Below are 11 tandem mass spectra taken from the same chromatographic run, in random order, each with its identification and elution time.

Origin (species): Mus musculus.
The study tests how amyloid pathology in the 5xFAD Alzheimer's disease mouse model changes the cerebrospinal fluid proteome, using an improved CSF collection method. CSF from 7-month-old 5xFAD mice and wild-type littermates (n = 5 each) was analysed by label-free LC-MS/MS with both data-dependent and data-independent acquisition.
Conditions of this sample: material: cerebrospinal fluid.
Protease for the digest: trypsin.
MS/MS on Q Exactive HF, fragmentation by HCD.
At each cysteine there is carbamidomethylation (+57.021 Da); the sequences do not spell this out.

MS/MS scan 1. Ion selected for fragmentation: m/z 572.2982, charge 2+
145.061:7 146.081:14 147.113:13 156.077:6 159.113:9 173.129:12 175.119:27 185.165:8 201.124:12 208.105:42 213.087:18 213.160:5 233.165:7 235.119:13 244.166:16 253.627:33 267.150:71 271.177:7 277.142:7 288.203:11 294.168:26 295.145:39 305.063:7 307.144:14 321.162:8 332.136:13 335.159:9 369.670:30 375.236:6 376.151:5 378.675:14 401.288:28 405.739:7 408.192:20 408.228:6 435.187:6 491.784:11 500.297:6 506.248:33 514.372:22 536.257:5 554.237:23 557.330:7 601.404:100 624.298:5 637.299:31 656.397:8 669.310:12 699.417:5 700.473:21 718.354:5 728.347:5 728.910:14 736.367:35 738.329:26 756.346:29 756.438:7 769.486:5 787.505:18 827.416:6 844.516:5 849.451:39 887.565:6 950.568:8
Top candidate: FFIVTQTCK
Est. probability: 0.99
Fragment matches: [(147.113, "y1+"), (267.150, "a2+"), (295.145, "b2+"), (307.144, "y2+"), (408.192, "y3+"), (408.228, "b3+"), (637.299, "y5+"), (718.354, "y6-H2O+"), (736.367, "y6+"), (849.451, "y7+")]
Eluted at 65.8 min

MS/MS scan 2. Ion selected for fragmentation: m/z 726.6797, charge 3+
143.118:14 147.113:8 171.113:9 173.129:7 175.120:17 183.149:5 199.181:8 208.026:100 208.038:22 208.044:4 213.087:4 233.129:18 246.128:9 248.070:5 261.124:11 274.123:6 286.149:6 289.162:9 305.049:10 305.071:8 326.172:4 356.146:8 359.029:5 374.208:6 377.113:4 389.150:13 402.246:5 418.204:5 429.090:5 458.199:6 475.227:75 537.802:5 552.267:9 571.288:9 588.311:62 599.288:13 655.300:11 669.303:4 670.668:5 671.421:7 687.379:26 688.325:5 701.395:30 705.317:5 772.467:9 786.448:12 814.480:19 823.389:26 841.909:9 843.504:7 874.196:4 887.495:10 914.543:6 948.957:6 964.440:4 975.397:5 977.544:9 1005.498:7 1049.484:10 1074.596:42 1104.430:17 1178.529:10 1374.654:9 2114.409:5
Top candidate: CIDPISCEEPYLLIGENR
Est. probability: 0.99
Fragment matches: [(143.118, "IG-CO internal"), (171.113, "IG internal"), (175.120, "y1+"), (213.087, "DP internal"), (233.129, "PY-CO internal"), (246.128, "a2+"), (248.070, "SC internal"), (261.124, "PY internal"), (274.123, "b2+"), (286.149, "y5-NH3++"), (289.162, "y2+"), (326.172, "IDP internal"), (356.146, "EEP internal"), (374.208, "PYL internal"), (377.113, "SCE internal"), (389.150, "b3+"), (418.204, "y3+"), (458.199, "y4-NH3+"), (475.227, "y4+"), (537.802, "y9++"), (571.288, "y5-NH3+"), (588.311, "y5+"), (599.288, "b5+"), (701.395, "y6+"), (814.480, "y7+"), (975.397, "b8+"), (977.544, "y8+"), (1074.596, "y9+"), (1104.430, "b9+")]
Eluted at 100.2 min

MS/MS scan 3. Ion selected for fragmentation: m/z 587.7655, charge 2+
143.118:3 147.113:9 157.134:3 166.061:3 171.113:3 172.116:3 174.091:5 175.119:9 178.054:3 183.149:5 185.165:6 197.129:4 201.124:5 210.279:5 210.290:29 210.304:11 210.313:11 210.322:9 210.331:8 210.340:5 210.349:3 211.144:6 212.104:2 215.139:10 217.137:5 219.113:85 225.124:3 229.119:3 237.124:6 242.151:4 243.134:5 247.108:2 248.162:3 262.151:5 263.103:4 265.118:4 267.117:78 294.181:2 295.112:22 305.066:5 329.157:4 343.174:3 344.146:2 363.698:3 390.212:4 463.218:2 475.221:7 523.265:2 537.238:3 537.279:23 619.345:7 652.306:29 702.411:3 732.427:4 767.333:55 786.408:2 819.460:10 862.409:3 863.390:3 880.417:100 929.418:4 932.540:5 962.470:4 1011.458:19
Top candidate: YMLDDFQSR
Est. probability: 0.99
Fragment matches: [(175.119, "y1+"), (201.124, "LD-CO internal"), (229.119, "LD internal"), (262.151, "y2+"), (263.103, "DF internal"), (267.117, "a2+"), (295.112, "b2+"), (344.146, "LDD internal"), (390.212, "y3+"), (537.279, "y4+"), (652.306, "y5+"), (767.333, "y6+"), (862.409, "y7-H2O+"), (863.390, "y7-NH3+"), (880.417, "y7+"), (1011.458, "y8+")]
Eluted at 61.9 min

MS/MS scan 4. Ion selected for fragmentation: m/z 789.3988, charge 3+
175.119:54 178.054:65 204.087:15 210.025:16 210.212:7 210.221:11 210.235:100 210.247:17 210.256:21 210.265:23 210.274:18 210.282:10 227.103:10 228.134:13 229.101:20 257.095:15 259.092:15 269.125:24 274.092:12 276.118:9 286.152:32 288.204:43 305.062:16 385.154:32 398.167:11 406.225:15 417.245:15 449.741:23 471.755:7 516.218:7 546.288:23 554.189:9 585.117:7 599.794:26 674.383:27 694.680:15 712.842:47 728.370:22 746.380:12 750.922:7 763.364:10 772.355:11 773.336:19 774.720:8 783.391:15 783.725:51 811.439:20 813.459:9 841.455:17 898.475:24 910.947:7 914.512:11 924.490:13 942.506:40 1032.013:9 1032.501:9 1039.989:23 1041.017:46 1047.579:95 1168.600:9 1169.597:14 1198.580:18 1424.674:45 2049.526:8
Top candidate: ERPPTFLTPEGNESHKEELR
Est. probability: 0.99
Fragment matches: [(175.119, "y1+"), (227.103, "PE internal"), (259.092, "EE internal"), (269.125, "b2-NH3+"), (286.152, "b2+"), (288.204, "y2+"), (398.167, "PEGN internal"), (406.225, "y6++"), (417.245, "y3+"), (449.741, "y7++"), (471.755, "b8++"), (546.288, "y4+"), (599.794, "y10++"), (674.383, "y5+"), (712.842, "y12++"), (728.370, "b6+"), (746.380, "y19+++"), (763.364, "y13++"), (783.391, "precursor-H2O+++"), (783.725, "precursor-NH3+++"), (811.439, "y6+"), (813.459, "a7+"), (841.455, "b7+"), (898.475, "y7+"), (910.947, "b16++"), (914.512, "a8+"), (924.490, "b8-H2O+"), (942.506, "b8+"), (1032.013, "y18-H2O++"), (1032.501, "y18-NH3++"), (1039.989, "b18++"), (1041.017, "y18++"), (1168.600, "b10+"), (1198.580, "y10+"), (1424.674, "y12+")]
Eluted at 47.5 min

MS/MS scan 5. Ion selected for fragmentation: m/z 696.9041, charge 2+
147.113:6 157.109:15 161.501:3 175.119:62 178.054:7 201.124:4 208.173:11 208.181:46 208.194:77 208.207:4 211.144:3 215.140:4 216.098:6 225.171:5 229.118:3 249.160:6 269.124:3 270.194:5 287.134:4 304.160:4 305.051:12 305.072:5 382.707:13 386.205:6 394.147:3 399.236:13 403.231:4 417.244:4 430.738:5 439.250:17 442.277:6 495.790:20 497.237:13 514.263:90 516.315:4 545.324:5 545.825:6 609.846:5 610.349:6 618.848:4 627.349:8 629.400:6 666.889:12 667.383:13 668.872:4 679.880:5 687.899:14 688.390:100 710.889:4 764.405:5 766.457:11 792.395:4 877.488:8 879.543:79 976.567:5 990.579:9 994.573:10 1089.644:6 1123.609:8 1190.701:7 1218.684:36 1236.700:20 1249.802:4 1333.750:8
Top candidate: RIEDLHLLVER
Est. probability: 0.99
Fragment matches: [(157.109, "y1-H2O+"), (175.119, "y1+"), (201.124, "DL-CO internal"), (229.118, "DL internal"), (270.194, "b2+"), (287.134, "y2-NH3+"), (304.160, "y2+"), (382.707, "b6++"), (386.205, "y3-NH3+"), (399.236, "b3+"), (403.231, "y3+"), (430.738, "b7-NH3++"), (439.250, "b7++"), (495.790, "b8++"), (497.237, "b4-NH3+"), (514.263, "b4+"), (516.315, "y4+"), (545.324, "b9++"), (545.825, "b9++ iso1"), (609.846, "b10++"), (610.349, "b10++ iso1"), (618.848, "y10++"), (627.349, "b5+"), (629.400, "y5+"), (687.899, "precursor-H2O++"), (688.390, "precursor-NH3++"), (764.405, "b6+"), (766.457, "y6+"), (877.488, "b7+"), (879.543, "y7+"), (976.567, "y8-H2O+"), (990.579, "b8+"), (994.573, "y8+"), (1089.644, "b9+"), (1123.609, "y9+"), (1218.684, "b10+"), (1236.700, "y10+")]
Eluted at 63.8 min

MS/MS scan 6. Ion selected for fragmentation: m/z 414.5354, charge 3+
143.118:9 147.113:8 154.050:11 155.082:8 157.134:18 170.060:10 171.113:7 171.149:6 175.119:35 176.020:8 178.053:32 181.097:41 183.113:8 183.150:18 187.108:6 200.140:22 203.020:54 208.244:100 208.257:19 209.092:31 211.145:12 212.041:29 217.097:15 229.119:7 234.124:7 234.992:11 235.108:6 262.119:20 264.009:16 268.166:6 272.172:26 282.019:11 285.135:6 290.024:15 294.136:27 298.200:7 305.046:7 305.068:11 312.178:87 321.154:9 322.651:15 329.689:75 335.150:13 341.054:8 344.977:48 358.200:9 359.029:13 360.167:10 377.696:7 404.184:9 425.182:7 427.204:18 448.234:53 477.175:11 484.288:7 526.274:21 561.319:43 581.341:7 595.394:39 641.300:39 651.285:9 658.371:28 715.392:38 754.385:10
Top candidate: EPFNIDVDHR
Est. probability: 0.99
Fragment matches: [(175.119, "y1+"), (209.092, "b2-H2O+"), (312.178, "y2+"), (321.154, "y5++"), (377.696, "y6++"), (427.204, "y3+"), (526.274, "y4+"), (641.300, "y5+"), (754.385, "y6+")]
Eluted at 54.2 min

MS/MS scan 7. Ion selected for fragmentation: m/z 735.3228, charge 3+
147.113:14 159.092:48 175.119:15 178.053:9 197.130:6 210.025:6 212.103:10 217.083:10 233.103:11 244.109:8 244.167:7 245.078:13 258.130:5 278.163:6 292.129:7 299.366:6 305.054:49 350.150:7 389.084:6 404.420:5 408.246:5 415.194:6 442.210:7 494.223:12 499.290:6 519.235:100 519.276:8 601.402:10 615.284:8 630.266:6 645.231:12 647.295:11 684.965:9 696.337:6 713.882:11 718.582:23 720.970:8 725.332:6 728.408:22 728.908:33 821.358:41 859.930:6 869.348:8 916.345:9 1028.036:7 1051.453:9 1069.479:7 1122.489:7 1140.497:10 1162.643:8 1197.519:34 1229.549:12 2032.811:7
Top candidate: DEEVVHCLSAGWSSQPSCR
Est. probability: 0.99
Fragment matches: [(159.092, "imm. W"), (175.119, "y1+"), (217.083, "a2+"), (244.109, "GW internal"), (245.078, "b2+"), (519.235, "y4+"), (630.266, "y5-NH3+"), (647.295, "y5+"), (821.358, "y7+"), (869.348, "b7+"), (1051.453, "b9-H2O+"), (1122.489, "b10-H2O+"), (1140.497, "b10+"), (1197.519, "b11+")]
Eluted at 66.7 min

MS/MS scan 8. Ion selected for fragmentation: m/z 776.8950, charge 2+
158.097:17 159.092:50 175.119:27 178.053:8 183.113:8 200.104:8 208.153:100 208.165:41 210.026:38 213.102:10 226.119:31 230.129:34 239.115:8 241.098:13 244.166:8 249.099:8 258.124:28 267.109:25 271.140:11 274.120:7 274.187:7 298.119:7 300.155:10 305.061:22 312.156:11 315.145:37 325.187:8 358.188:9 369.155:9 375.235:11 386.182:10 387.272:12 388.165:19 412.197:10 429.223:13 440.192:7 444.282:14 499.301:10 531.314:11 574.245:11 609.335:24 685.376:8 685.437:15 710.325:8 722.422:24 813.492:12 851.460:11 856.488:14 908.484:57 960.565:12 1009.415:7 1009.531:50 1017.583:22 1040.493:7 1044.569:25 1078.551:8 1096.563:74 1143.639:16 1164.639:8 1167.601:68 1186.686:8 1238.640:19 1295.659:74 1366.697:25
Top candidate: WAGAASTGELSFSLR
Est. probability: 0.99
Fragment matches: [(159.092, "imm. W"), (175.119, "y1+"), (200.104, "AGA internal"), (230.129, "a2+"), (258.124, "b2+"), (271.140, "AGAA internal"), (300.155, "GEL internal"), (315.145, "b3+"), (358.188, "a4+"), (375.235, "y3+"), (386.182, "b4+"), (609.335, "y5+"), (722.422, "y6+"), (851.460, "y7+"), (908.484, "y8+"), (1009.531, "y9+"), (1078.551, "y10-H2O+"), (1096.563, "y10+"), (1167.601, "y11+"), (1238.640, "y12+"), (1295.659, "y13+"), (1366.697, "y14+")]
Looks chimeric with: HEVTGWVLVSPLSK, charge 2, m/z 776.43; its peaks: b2+ 267.109, y4+ 444.282, y5+ 531.314, b6+ 710.325, y11+ 1186.686
Eluted at 86.5 min

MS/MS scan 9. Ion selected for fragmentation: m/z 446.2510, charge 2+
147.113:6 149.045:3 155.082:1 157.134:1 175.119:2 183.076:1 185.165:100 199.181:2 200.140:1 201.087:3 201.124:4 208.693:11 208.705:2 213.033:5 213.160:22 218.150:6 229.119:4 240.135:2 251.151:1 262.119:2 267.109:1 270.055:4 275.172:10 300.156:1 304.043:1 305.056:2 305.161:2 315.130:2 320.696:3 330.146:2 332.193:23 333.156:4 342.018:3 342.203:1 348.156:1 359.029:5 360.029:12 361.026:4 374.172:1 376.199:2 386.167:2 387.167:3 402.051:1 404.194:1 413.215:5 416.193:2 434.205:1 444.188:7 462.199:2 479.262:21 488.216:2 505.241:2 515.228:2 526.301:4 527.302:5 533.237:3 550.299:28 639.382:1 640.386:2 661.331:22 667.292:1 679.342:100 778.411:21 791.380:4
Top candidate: LVEAFGGAK
Est. probability: 0.99
Fragment matches: [(147.113, "y1+"), (183.076, "EA-H2O internal"), (185.165, "a2+"), (200.140, "y2-H2O+"), (201.087, "EA internal"), (201.124, "y2-NH3+"), (213.160, "b2+"), (218.150, "y2+"), (229.119, "VE internal"), (240.135, "y5++"), (262.119, "FGG internal"), (275.172, "y3+"), (300.156, "VEA internal"), (330.146, "EAF-H2O internal"), (332.193, "y4+"), (333.156, "AFGG internal"), (342.203, "b3+"), (348.156, "EAF internal"), (479.262, "y5+"), (550.299, "y6+"), (661.331, "y7-H2O+"), (679.342, "y7+"), (778.411, "y8+")]
Eluted at 42.5 min

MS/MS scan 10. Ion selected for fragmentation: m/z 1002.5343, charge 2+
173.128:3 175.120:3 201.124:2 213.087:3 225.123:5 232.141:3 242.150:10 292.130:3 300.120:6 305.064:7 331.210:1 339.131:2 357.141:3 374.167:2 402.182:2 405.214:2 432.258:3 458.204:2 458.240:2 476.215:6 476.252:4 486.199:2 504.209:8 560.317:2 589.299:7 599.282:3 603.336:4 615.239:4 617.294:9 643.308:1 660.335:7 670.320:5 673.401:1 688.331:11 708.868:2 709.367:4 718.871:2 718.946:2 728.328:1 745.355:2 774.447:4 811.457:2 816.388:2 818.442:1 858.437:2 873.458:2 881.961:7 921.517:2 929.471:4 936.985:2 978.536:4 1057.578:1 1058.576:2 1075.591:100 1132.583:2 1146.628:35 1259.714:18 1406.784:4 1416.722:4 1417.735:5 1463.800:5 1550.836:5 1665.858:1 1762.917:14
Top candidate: LQPDSGFLAPGFTLQTVGR
Est. probability: 0.99
Fragment matches: [(173.128, "TV-CO internal"), (175.120, "y1+"), (201.124, "TV internal"), (213.087, "PD internal"), (225.123, "b2-NH3+"), (232.141, "y2+"), (242.150, "b2+"), (292.130, "SGF internal"), (300.120, "PDS internal"), (331.210, "y3+"), (357.141, "PDSG internal"), (405.214, "SGFL internal"), (432.258, "y4+"), (504.209, "PDSGF internal"), (560.317, "y5+"), (617.294, "PDSGFL internal"), (673.401, "y6+"), (728.328, "b7-NH3+"), (745.355, "b7+"), (774.447, "y7+"), (858.437, "b8+"), (881.961, "y17++"), (921.517, "y8+"), (929.471, "b9+"), (936.985, "y18-H2O++"), (978.536, "y9+"), (1057.578, "y10-H2O+"), (1058.576, "y10-H2O+ iso1"), (1075.591, "y10+"), (1146.628, "y11+"), (1259.714, "y12+"), (1406.784, "y13+"), (1463.800, "y14+"), (1550.836, "y15+"), (1665.858, "y16+"), (1762.917, "y17+")]
Eluted at 103.4 min

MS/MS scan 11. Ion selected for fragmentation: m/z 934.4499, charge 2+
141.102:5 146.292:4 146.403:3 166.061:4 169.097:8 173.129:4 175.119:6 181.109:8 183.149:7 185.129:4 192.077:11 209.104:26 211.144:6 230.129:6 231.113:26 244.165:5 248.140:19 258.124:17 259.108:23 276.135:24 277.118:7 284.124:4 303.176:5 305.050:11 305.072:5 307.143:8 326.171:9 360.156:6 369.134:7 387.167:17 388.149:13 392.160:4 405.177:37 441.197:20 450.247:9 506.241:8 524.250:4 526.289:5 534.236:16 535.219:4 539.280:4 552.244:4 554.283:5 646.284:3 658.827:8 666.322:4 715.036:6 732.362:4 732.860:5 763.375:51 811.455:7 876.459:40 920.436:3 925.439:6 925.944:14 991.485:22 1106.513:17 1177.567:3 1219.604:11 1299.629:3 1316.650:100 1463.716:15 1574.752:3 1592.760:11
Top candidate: QFEFPLDDLPSEFQR
Est. probability: 0.99
Fragment matches: [(175.119, "y1+"), (183.149, "PL-CO internal"), (211.144, "PL internal"), (248.140, "a2+"), (258.124, "b2-H2O+"), (259.108, "b2-NH3+"), (276.135, "b2+"), (277.118, "FE internal"), (303.176, "y2+"), (326.171, "PLD internal"), (387.167, "b3-H2O+"), (388.149, "b3-NH3+"), (405.177, "b3+"), (441.197, "PLDD internal"), (450.247, "y3+"), (524.250, "a4+"), (534.236, "b4-H2O+"), (535.219, "b4-NH3+"), (552.244, "b4+"), (554.283, "PLDDL internal"), (658.827, "y11++"), (666.322, "y5+"), (732.362, "y12++"), (732.860, "y12++ iso1"), (763.375, "y6+"), (876.459, "y7+"), (925.439, "precursor-H2O++"), (991.485, "y8+"), (1106.513, "y9+"), (1219.604, "y10+"), (1299.629, "y11-NH3+"), (1316.650, "y11+"), (1463.716, "y12+"), (1574.752, "y13-H2O+"), (1592.760, "y13+")]
Eluted at 107.6 min